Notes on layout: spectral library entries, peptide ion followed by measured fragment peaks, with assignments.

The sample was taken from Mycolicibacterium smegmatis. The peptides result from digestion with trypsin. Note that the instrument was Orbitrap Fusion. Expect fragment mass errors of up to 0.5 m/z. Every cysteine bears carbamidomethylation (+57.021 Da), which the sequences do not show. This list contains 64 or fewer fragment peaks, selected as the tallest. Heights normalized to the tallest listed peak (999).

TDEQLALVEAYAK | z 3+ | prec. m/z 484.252
120.24[194]
129.15[591] y1-H2O
130.09[406]
136.12[610] imm. Y
147.13[545] y1
155.13[150]
157.09[198]
159.12[165]
171.01[154]
173.14[197]
175.11[379]
183.09[289]
185.13[520]
189.11[167] a2
199.24[204]
200.17[999] y2-H2O
201.13[434]
207.14[173]
213.11[225]
217.12[411] b2
218.17[753] y2
228.25[267]
229.15[378]
235.12[266]
240.14[251]
245.14[170]
258.12[372]
300.23[429]
342.27[144]
346.12[498] b3
353.15[132]
363.15[193]
364.13[253]
371.19[154]
373.14[279]
381.24[485] y3
435.21[240] y4-NH3
452.27[658] y4
453.33[235] y4 iso1
456.22[178] b4-H2O
474.19[534] b4
486.28[176]
500.28[301] b9++
508.28[154]
526.35[637]
563.29[317]
568.27[179]
569.39[158]
581.29[983] y5
582.30[310] y5 iso1
587.30[367] b5
599.33[267]
639.31[256]
640.36[256] b6-H2O
641.33[540]
658.30[185] b6
680.37[718] y6
681.33[237] y6 iso1
698.43[180]
740.41[559]
741.40[174]
793.46[330] y7
794.53[159] y7 iso1
864.54[153] y8
Assignment confidence: secure, 99%